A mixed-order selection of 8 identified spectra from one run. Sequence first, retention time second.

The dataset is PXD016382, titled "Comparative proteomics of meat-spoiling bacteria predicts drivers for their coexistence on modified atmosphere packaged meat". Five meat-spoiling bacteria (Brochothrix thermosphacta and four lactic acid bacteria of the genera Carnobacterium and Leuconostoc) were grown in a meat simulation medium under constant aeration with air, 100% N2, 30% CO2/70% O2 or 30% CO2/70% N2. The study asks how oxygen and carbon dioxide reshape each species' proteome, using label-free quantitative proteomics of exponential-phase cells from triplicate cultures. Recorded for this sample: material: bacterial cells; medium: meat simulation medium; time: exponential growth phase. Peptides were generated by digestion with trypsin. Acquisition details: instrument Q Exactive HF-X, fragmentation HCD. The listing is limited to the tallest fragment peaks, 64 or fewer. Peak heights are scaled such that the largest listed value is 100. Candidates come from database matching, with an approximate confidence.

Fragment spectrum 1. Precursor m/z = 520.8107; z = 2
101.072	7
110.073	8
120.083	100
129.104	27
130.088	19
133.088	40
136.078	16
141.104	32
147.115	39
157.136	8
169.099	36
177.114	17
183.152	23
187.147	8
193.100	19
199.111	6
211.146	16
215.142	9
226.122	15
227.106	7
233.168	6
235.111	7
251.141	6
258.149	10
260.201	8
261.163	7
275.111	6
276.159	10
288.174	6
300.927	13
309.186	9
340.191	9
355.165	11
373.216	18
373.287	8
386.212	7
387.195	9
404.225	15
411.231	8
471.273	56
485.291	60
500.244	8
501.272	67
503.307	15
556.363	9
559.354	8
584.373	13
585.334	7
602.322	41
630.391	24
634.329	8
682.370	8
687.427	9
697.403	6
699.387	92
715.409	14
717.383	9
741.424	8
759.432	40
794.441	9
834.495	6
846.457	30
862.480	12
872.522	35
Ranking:
1) APLEAADLIK 0.99
Labelled peaks: y1-H2O+ 129.104; y1-NH3+ 130.088; a2+ 141.104; y1+ 147.115; b2+ 169.099; y2+ 260.201; internal PLE 340.191; y3+ 373.287; b4+ 411.231; y9++ 485.291; y5+ 559.354; y6+ 630.391; y7-H2O+ 741.424; y7+ 759.432; y8+ 872.522
tR = 48.1 min

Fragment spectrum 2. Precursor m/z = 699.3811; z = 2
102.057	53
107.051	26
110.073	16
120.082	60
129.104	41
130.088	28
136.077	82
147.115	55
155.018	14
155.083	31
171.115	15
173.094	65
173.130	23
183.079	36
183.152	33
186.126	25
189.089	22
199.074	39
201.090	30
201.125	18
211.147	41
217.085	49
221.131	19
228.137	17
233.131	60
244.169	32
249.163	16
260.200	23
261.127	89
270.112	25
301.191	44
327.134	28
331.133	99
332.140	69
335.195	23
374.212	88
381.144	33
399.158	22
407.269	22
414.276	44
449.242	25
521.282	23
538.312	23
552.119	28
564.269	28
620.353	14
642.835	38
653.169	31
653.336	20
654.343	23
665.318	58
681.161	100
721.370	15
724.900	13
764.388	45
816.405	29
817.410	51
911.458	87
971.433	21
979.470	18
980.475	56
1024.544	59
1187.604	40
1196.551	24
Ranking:
1) IPYLFVTN(deam)NSTK 0.90
2) IPYLFVTNN(deam)STK 0.05
The doubt is over which residue is modified.
Labelled peaks (best match): Imm-F 120.082; y1-H2O+ 129.104; y1-NH3+ 130.088; Imm-Y 136.077; y1+ 147.115; a2+ 183.152; b2+ 211.147; y3+ 335.195; b3+ 374.212; y4+ 449.242; internal PYLF 521.282; y5+ 564.269; internal PYLFV 620.353; y11++ 642.835; y6+ 665.318; y7+ 764.388; y8+ 911.458; y9+ 1024.544; y10+ 1187.604
tR = 53.9 min

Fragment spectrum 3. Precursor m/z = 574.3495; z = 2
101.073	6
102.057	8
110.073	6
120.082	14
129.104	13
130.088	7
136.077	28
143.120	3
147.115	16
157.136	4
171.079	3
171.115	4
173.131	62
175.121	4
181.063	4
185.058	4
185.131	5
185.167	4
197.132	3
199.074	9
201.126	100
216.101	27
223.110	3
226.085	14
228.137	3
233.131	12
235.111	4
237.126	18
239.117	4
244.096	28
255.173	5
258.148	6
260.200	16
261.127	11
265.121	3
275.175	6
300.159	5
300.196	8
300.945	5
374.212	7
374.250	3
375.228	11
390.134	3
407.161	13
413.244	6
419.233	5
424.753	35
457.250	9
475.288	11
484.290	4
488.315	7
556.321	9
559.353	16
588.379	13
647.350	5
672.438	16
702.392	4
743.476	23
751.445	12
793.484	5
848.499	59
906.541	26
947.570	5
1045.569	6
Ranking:
1) SLVPYLTVQK 0.99
Labelled peaks: Imm-Q 101.073; y1-H2O+ 129.104; y1-NH3+ 130.088; Imm-Y 136.077; y1+ 147.115; a2+ 173.131; internal VP 197.132; b2+ 201.126; internal VQ 228.137; internal PY-CO 233.131; y2-NH3+ 258.148; internal PY 261.127; y2+ 275.175; b3+ 300.196; internal PYL 374.212; y7++ 424.753; y5+ 588.379; internal PYLTVQ 702.392; y6+ 751.445; y7+ 848.499; y8+ 947.570
tR = 51.1 min

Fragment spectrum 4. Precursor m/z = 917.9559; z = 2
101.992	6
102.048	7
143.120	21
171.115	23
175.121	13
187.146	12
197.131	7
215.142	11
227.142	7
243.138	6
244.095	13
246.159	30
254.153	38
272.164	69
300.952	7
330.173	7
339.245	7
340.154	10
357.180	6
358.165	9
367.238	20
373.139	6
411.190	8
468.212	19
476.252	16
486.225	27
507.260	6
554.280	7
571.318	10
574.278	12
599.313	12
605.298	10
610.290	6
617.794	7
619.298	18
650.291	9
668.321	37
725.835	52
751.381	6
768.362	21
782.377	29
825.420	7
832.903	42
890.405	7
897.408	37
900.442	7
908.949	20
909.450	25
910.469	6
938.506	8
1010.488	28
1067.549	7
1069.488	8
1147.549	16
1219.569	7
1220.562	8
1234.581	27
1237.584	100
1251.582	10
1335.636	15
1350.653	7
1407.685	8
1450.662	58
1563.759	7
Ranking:
1) GITIN(deam)TSHIEYETEAR 0.99
Labelled peaks: a2+ 143.120; b2+ 171.115; y1+ 175.121; internal IT-CO 187.146; internal IT-H2O 197.131; internal IT 215.142; internal IE 243.138; y2+ 246.159; b3-H2O+ 254.153; b3+ 272.164; internal TIN(deam) 330.173; b4-H2O+ 367.238; y4+ 476.252; y9++ 574.278; y5+ 605.298; y10++ 617.794; y11++ 668.321; y12++ 725.835; y6+ 768.362; y13++ 782.377; b8+ 825.420; y14++ 832.903; y7+ 897.408; p-H2O++ 908.949; p-NH3++ 909.450; b9+ 938.506; y8+ 1010.488; b10+ 1067.549; y9+ 1147.549; y10+ 1234.581; y11+ 1335.636; y12+ 1450.662; y13+ 1563.759
tR = 45.7 min

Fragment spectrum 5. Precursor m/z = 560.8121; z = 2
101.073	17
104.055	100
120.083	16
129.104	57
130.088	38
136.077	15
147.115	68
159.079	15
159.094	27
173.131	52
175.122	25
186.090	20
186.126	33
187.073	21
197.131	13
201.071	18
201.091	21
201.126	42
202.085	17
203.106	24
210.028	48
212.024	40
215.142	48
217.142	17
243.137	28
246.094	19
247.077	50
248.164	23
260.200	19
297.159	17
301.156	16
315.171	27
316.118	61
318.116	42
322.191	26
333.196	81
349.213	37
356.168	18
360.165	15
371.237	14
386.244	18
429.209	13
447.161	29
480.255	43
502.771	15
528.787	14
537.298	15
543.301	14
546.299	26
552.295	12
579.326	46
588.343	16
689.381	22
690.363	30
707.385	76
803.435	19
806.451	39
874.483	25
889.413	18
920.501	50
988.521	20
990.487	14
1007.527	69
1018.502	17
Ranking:
1) LSNVQVMTTK 0.99
Labelled peaks: Imm-Q 101.073; Imm-M 104.055; y1-H2O+ 129.104; y1-NH3+ 130.088; y1+ 147.115; a2+ 173.131; b2+ 201.126; internal SN 202.085; internal TT 203.106; y2+ 248.164; b3-H2O+ 297.159; internal SNV 301.156; b3+ 315.171; y3+ 349.213; y4+ 480.255; p-NH3++ 552.295; y5+ 579.326; y6-H2O+ 689.381; y6-NH3+ 690.363; y6+ 707.385; y7+ 806.451; y8+ 920.501; y9+ 1007.527
tR = 35.7 min

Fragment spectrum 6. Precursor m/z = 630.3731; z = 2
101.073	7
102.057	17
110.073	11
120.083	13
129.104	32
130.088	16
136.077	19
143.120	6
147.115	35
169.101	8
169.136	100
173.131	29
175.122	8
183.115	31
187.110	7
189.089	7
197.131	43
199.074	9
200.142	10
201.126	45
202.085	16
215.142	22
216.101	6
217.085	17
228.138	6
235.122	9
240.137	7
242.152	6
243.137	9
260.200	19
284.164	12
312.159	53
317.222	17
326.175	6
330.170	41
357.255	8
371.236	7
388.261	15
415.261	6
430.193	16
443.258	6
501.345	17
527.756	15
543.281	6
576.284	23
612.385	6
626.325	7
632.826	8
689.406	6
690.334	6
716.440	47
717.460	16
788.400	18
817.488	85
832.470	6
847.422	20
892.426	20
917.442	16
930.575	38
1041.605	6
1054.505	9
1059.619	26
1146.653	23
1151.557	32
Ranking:
1) LSELTSQLQLK 0.99
Labelled peaks: Imm-Q 101.073; Imm-E 102.057; y1-H2O+ 129.104; y1-NH3+ 130.088; y1+ 147.115; a2+ 173.131; b2-H2O+ 183.115; internal TS 189.089; internal LT-H2O 197.131; internal SE-H2O 199.074; b2+ 201.126; internal LT 215.142; internal SQ 216.101; internal SE 217.085; internal QL 242.152; internal EL 243.137; y2+ 260.200; b3-H2O+ 312.159; b3+ 330.170; y3-NH3+ 371.236; y3+ 388.261; a4+ 415.261; b4+ 443.258; y4+ 501.345; y5-NH3+ 612.385; y6+ 716.440; y7+ 817.488; y8+ 930.575; y9-H2O+ 1041.605; y9+ 1059.619; y10+ 1146.653
tR = 47.3 min

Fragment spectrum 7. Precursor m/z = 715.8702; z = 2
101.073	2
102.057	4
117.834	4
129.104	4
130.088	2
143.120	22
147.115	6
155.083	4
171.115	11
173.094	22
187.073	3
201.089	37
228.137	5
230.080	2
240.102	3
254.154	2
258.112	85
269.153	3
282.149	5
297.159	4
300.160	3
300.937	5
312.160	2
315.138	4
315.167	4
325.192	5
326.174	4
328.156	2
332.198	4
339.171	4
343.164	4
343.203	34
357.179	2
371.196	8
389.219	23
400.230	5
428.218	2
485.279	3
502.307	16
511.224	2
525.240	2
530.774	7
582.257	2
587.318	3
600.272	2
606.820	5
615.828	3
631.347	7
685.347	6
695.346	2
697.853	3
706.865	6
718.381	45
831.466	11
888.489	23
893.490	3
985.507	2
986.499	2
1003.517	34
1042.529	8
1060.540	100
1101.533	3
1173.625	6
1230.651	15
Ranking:
1) AEGLGN(deam)GISELGGQK 0.99
Labelled peaks: Imm-Q 101.073; Imm-E 102.057; y1-H2O+ 129.104; y1-NH3+ 130.088; internal GL-CO 143.120; y1+ 147.115; internal GL 171.115; a2+ 173.094; internal EG 187.073; b2+ 201.089; internal GLG 228.137; internal GN(deam)G 230.080; b3-H2O+ 240.102; b3+ 258.112; internal EGL-H2O 282.149; internal EGL 300.160; y3-NH3+ 315.167; y3+ 332.198; internal GLGN(deam) 343.164; a4+ 343.203; internal EGLG 357.179; b4+ 371.196; y4+ 389.219; b5+ 428.218; y5-NH3+ 485.279; y5+ 502.307; b6-H2O+ 525.240; y11++ 530.774; b7-H2O+ 582.257; y12++ 587.318; b7+ 600.272; y13-H2O++ 606.820; y13++ 615.828; y6+ 631.347; b8-H2O+ 695.346; p-H2O++ 706.865; y7+ 718.381; y8+ 831.466; y9+ 888.489; y10-H2O+ 985.507; y10-NH3+ 986.499; y10+ 1003.517; y11-H2O+ 1042.529; y11+ 1060.540; y12+ 1173.625; y13+ 1230.651
tR = 43.7 min

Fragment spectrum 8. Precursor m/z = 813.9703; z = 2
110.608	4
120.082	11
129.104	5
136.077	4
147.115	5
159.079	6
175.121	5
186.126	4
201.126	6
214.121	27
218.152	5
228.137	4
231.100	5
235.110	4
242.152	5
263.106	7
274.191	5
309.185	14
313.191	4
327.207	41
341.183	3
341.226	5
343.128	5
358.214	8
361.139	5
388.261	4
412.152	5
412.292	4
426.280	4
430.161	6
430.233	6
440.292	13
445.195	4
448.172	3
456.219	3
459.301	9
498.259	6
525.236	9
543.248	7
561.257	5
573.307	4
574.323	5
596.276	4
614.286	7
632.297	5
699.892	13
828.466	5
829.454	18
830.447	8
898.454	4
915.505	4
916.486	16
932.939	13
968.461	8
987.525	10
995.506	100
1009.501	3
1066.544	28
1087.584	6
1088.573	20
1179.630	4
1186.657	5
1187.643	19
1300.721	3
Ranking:
1) VNLIVTASPSAN(deam)AAGIK 0.98
Labelled peaks: y1-H2O+ 129.104; y1+ 147.115; a2+ 186.126; b2+ 214.121; internal AGI 242.152; internal AAGI 313.191; b3+ 327.207; internal NLI 341.226; y4+ 388.261; b4+ 440.292; y5+ 459.301; y6+ 574.323; y9+ 829.454; y10+ 916.486; y11+ 987.525; y12+ 1088.573; y13+ 1187.643; y14+ 1300.721
tR = 49.0 min